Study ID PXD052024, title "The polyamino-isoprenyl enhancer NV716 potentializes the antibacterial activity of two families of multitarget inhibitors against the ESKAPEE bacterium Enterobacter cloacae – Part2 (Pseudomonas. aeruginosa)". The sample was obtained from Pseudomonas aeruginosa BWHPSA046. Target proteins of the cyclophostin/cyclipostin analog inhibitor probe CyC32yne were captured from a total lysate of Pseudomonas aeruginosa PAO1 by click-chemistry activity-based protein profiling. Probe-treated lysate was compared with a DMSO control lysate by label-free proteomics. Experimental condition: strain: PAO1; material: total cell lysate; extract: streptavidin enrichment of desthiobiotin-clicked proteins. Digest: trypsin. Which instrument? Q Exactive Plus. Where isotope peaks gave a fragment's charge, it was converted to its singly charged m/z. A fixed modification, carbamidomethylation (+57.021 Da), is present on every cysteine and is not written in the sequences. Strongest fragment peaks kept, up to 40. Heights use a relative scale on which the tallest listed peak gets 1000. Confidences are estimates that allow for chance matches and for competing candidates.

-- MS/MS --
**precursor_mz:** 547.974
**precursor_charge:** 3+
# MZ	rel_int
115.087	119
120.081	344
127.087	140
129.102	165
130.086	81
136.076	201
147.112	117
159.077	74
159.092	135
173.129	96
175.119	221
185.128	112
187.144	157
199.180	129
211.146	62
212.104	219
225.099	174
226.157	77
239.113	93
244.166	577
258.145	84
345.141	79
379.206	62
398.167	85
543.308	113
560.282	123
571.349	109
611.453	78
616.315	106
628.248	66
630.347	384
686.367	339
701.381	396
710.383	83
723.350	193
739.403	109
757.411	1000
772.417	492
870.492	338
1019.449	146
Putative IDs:
1. KSELIDAIAASADIPK (confidence 0.99)
Chemical formula: C72H124N18O25; Monoisotopic mass: 1640.8985 Da; Intensity explained: 61%; Cleavages seen: 9 of 15; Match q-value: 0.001; Protein: DNA-binding protein HU-beta (hupB, P05384); Residues: 3-18; Measured neutral mass: 1640.900 Da
Annotation:
* 129.102 = y1-H2O
* 130.086 = y1-NH3
* 147.112 = y1
* 159.077 = int. AS
* 185.128 = int. AI
* 211.146 = int. IP
* 226.157 = y2-H2O
* 244.166 = y2
* 345.141 = int. ASAD
* 379.206 = b7 2+
* 543.308 = y5
* 571.349 = b5
* 630.347 = y6
* 686.367 = b6
* 701.381 = y7
* 739.403 = b7-H2O
* 757.411 = b7
* 772.417 = y8
* 870.492 = b8